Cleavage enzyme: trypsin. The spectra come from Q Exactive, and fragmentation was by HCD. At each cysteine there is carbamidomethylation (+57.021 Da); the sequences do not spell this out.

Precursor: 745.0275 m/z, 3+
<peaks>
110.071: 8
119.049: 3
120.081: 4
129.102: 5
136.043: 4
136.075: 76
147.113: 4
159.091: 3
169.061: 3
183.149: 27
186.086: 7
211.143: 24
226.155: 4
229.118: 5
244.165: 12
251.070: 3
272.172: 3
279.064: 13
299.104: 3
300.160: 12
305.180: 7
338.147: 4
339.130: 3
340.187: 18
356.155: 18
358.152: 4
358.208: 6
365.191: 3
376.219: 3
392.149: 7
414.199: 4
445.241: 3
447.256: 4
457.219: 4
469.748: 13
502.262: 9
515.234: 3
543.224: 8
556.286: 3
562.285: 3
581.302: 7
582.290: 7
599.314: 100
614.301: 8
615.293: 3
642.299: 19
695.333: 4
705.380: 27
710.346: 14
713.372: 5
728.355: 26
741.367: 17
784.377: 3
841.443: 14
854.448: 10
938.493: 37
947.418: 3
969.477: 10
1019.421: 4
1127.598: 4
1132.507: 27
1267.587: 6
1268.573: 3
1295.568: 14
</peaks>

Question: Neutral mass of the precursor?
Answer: From (m/z − 1.00728) × 3 we get 2232.061 Da.

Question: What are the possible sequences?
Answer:
1. GQYGHVVIDM[Dioxidation]YPLEPGSNPK (prob. 0.90)

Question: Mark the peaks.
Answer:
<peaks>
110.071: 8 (imm H)
119.049: 3 (?)
120.081: 4 (?)
129.102: 5 (y1-H2O)
136.043: 4 (?)
136.075: 76 (imm Y)
147.113: 4 (y1)
159.091: 3 (?)
169.061: 3 (b2-NH3)
183.149: 27 (int. PL-CO)
186.086: 7 (b2)
211.143: 24 (int. PL)
226.155: 4 (y2-H2O)
229.118: 5 (int. ID)
244.165: 12 (y2)
251.070: 3 (int. DM[Dioxidation]-CO)
272.172: 3 (?)
279.064: 13 (int. DM[Dioxidation])
299.104: 3 (?)
300.160: 12 (y6²⁺)
305.180: 7 (?)
338.147: 4 (?)
339.130: 3 (?)
340.187: 18 (int. PLE)
356.155: 18 (int. PGSN)
358.152: 4 (int. YGH)
358.208: 6 (y3)
365.191: 3 (?)
376.219: 3 (?)
392.149: 7 (int. IDM[Dioxidation])
414.199: 4 (?)
445.241: 3 (y4)
447.256: 4 (?)
457.219: 4 (int. YGHV)
469.748: 13 (y9²⁺)
502.262: 9 (y5)
515.234: 3 (a5)
543.224: 8 (b5)
556.286: 3 (?)
562.285: 3 (?)
581.302: 7 (y6-H2O)
582.290: 7 (y6-NH3)
599.314: 100 (y6)
614.301: 8 (a6)
615.293: 3 (?)
642.299: 19 (b6)
695.333: 4 (?)
705.380: 27 (?)
710.346: 14 (y7-H2O)
713.372: 5 (a7)
728.355: 26 (y7)
741.367: 17 (b7)
784.377: 3 (?)
841.443: 14 (y8)
854.448: 10 (b8)
938.493: 37 (y9)
947.418: 3 (?)
969.477: 10 (b9)
1019.421: 4 (?)
1127.598: 4 (?)
1132.507: 27 (b10)
1267.587: 6 (?)
1268.573: 3 (?)
1295.568: 14 (b11)
</peaks>